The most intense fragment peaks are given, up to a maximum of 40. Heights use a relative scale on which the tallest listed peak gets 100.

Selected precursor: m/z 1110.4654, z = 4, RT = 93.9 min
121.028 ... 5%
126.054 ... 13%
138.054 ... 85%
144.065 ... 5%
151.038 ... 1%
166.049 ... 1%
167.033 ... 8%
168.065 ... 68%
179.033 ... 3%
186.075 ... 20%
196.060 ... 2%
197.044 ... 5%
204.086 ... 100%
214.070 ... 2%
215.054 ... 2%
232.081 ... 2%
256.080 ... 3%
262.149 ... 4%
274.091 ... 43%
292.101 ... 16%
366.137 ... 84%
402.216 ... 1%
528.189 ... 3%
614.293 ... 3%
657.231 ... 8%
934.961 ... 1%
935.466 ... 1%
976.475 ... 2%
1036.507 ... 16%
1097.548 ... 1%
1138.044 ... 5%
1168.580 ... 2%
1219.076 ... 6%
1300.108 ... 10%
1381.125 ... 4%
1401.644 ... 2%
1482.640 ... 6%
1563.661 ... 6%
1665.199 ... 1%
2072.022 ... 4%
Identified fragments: oxonium HexNAc fragment (138.05), oxonium HexNAc fragment (144.07), oxonium HexNAc-2H2O (168.07), oxonium HexNAc-H2O (186.08), oxonium HexNAc (204.09), y2 (262.15), oxonium NeuAc-H2O (274.09), oxonium NeuAc (292.10), oxonium HexHexNAc (366.14), b3 (402.22), oxonium Hex2HexNAc (528.19), b5 (614.29), oxonium HexHexNAcNeuAc (657.23), Y0++ (934.96), Y0++ M+1 (935.47), Y1++ (1036.51), b9 (1097.55), Y2++ (1138.04), b10 (1168.58), Y3++ (1219.08), Y4++ (1300.11), Y5++ (1381.13), Y1 (2072.02)
Candidate peptides: {"KLC(+57.02)PDC(+57.02)PLLAPLN(+2569.90)DSR": "90%"}
Mods: carbamidomethylation on C3, carbamidomethylation on C6 and an N-glycan of composition HexNAc5Hex6NeuAc2 on N13; Monoisotopic mass: 4437.8331 Da; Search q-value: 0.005

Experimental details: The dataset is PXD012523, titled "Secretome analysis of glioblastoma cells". Origin (species): Homo sapiens. Sample conditions: strain: LN308 glioblastoma cell line; material: conditioned medium (secretome); medium: serum-free DMEM; extract: ethanol-precipitated proteins, tryptic digest. The proteins were cleaved with trypsin. Instrument: Q Exactive (fragmentation by HCD).